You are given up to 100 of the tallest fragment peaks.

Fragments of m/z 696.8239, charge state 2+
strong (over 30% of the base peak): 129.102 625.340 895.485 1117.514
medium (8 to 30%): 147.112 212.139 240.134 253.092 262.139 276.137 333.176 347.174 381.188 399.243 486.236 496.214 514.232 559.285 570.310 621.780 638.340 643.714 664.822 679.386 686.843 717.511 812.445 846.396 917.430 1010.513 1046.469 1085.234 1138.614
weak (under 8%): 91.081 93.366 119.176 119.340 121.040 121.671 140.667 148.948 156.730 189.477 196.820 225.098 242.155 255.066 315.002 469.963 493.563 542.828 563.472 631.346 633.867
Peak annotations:
- 147.112: y1+
- 262.139: y2+
- 333.176: y3+
- 846.396: y8+
- 917.430: y9+
- 1046.469: y10+
- 1117.514: y11+
- 276.137: b2+
- 347.174: b3+
- 129.102: y1-H2O+
- 212.139: b2-CH4SO+
- 664.822: precursor-CH4SO++
Matches: {"M(+15.99)KAEAEQNAAADK": "99%"}
Mods: oxidation on M1; Calculated monoisotopic mass: 1391.6351 Da; Precursor error: -1.3 ppm; Backbone bonds with an ion: 7 of 12; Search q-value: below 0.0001; From protein: Chaperone protein DnaK (dnaK, A0A2G8I9B2); Position in protein: 510-522; Species: Prevotella intermedia; Precursor neutral mass: 1391.633 Da; Order taken from the database: M1-K2, E6-A10
Looks chimeric with: DHKDPNKFHPR [z=2] - b2+ 253.092, b3+ 381.188, b4+ 496.214, y7+ 895.485, y8+ 1010.513, y9+ 1138.614

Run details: Biological source: Prevotella intermedia ATCC 25611 = DSM 20706. Conditions of this sample: strain: ATCC 25611. Enzyme used for proteolysis: trypsin. Instrument | Orbitrap Fusion Lumos.